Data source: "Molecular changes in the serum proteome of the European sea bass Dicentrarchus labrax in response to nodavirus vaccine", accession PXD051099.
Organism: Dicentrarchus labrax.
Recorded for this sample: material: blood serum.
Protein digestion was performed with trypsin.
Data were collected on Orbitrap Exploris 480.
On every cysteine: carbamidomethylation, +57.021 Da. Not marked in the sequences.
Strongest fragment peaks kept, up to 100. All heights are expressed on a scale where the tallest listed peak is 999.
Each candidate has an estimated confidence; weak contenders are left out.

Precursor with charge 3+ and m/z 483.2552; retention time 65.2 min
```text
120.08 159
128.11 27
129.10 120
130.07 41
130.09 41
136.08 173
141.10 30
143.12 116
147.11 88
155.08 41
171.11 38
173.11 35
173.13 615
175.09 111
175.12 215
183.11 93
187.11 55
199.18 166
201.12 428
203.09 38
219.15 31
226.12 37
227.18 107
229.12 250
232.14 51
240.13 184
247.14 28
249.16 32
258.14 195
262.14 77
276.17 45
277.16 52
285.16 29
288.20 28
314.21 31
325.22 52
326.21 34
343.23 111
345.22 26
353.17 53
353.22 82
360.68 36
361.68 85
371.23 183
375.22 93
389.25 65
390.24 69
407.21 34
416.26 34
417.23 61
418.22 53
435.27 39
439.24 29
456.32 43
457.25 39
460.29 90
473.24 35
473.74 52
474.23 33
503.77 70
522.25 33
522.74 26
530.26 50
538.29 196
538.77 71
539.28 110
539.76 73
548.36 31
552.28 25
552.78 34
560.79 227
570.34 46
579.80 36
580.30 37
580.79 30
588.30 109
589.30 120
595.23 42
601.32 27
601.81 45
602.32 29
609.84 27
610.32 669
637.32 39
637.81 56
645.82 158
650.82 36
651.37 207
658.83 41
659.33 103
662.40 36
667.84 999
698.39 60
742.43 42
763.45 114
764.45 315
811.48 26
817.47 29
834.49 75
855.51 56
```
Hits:
1. IDVNEIGPQALTR with a sodium ion in place of a proton (+21.982 Da) (unlocalised) (0.90)
Precursor neutral mass: 1446.744 Da
Ion assignments:
y1 175.12
a2 201.12
b2 229.12
y2 276.17
y3 389.25
y4 460.29
y9++ 503.77
y10-NH3++ 552.28
y10-NH3++ isotope 552.78
y10++ 560.79
y5-H2O 570.34
y11-H2O++ 601.32
y11-NH3++ 601.81
y11++ 610.32
y12-H2O++ 658.83
y12-NH3++ 659.33
y12++ 667.84
y7 742.43
y8 855.51